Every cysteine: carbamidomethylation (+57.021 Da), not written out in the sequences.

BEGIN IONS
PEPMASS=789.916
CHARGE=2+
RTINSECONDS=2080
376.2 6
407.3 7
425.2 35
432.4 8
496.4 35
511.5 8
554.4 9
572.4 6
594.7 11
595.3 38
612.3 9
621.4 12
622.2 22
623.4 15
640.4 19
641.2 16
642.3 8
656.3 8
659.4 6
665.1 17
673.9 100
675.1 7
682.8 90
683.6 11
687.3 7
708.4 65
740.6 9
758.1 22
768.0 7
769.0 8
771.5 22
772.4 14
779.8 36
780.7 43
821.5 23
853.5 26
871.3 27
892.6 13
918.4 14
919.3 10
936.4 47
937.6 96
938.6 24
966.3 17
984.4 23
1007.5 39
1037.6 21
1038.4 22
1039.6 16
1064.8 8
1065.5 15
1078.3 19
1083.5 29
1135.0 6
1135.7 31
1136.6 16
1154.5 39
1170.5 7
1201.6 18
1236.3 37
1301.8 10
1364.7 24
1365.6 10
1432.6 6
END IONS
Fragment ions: 407.3 y3-H2O; 425.2 y3; 496.4 y4; 554.4 b6-H2O; 572.4 b6; 595.3 y5; 659.4 a7; 682.8 y13^2+; 687.3 b7; 708.4 y6; 780.7 p-H2O^2+; 821.5 y7; 853.5 b9-H2O; 871.3 b9; 892.6 y8; 984.4 b10; 1007.5 y9; 1065.5 b11-H2O; 1083.5 b11; 1135.7 y11; 1154.5 b12; 1236.3 y12; 1364.7 y13; 1365.6 y13 isotope; 1432.6 b14
Proposed peptide: TIQTGADAIIVAMM(ox)K - tentative; or TIQTGADAIIVAM(ox)MK - tentative
Protein: R-phenyllactate dehydratase beta subunit (fldC, A0A136WEH2)
Location: 311-325
Species: Anaerotignum neopropionicum
Precursor neutral mass: 1577.817 Da

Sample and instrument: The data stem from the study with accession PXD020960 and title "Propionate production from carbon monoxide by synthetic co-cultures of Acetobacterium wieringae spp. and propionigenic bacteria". The study covers Acetobacterium wieringae and Anaerotignum neopropionicum DSM 3847. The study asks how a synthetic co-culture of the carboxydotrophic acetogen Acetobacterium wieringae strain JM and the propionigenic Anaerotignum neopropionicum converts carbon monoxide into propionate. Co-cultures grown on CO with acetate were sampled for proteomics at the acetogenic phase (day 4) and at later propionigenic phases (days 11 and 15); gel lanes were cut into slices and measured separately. Sample details: strain: Acetobacterium wieringae strain JM + Anaerotignum neopropionicum DSM 3847; material: cell pellet; treatment: carbon monoxide with 20 mM acetate; medium: basal medium with 1 mM formate, 0.1 g/L yeast extract, 20 mM acetate, CO/N2/CO2 (50:30:20) headspace; time: day 15; extract: SDS lysate, in-gel trypsin digest; fraction: gel slice 2. Peptides were produced with trypsin as the protease. For these measurements the instrument was LTQ Orbitrap and fragmentation was done by CID. Fragments were measured at unit resolution, so match them within 0.5 m/z.